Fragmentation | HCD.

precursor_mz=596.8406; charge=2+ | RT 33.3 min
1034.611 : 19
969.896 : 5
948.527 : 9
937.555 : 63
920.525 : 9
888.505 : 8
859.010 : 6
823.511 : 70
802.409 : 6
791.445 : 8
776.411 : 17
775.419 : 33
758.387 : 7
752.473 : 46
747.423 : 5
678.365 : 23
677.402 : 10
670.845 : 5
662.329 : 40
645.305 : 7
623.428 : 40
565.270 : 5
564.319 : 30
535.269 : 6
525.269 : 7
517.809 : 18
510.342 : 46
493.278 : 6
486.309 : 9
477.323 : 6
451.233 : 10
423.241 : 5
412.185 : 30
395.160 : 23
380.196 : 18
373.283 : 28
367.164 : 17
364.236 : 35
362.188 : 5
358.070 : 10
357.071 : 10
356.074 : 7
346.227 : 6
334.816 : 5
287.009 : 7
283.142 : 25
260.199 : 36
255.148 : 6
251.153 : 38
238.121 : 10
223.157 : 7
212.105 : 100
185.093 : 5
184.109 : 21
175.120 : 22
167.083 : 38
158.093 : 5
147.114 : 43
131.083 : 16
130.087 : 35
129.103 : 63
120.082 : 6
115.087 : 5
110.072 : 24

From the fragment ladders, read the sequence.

The precursor is at m/z 596.8406, its charge is 2+, and its neutral mass is 1191.667 Da.

The y-ion series, read from the C-terminus, with a start of 19.018 (water plus a proton):
y1 147.114: +128.096 = K
y2 260.199: +113.085 = L/I
y3 373.283: +113.084 = L/I
y4 510.342: +137.059 = H
y5 623.428: +113.086 = L/I
y6 752.473: +129.045 = E
y7 823.511: +71.038 = A
y8 937.555: +114.044 = N
y9 1034.611: +97.056 = P
Final y -> MH+: 158.06 = maybe A + S, or G + T; order not shown

Sequence with mass gaps: (158.06 Da)PNAELHLLK. I and L are not distinguished.

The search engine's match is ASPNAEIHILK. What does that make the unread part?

The gap of 158.06 is AS, calculated 158.069.
Peptide mass: 1191.661 Da (calculated).

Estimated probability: 99%
Identified fragments: 823.511 [y7] | 937.555 [y8] | 129.103 [y1-18] | 752.473 [y6] | 510.342 [y4] | 147.114 [y1] | 662.329 [int PNAEIH] | 623.428 [y5] | 260.199 [y2] | 130.087 [y1-17] | 364.236 [int IHI] | 412.185 [int PNAE] | 373.283 [y3] | 283.142 [int PNA] | 110.072 [imm H] | 1034.611 [y9] | 380.196 [int EIH] | 517.809 [y9^2] | 131.083 [a2] | 238.121 [b3-18] | 451.233 [int AEIH] | 920.525 [y8-17] | 525.269 [int PNAEI] | 493.278 [int EIHI] | 477.323 [int IHIL] | 362.188 [int EIH-18]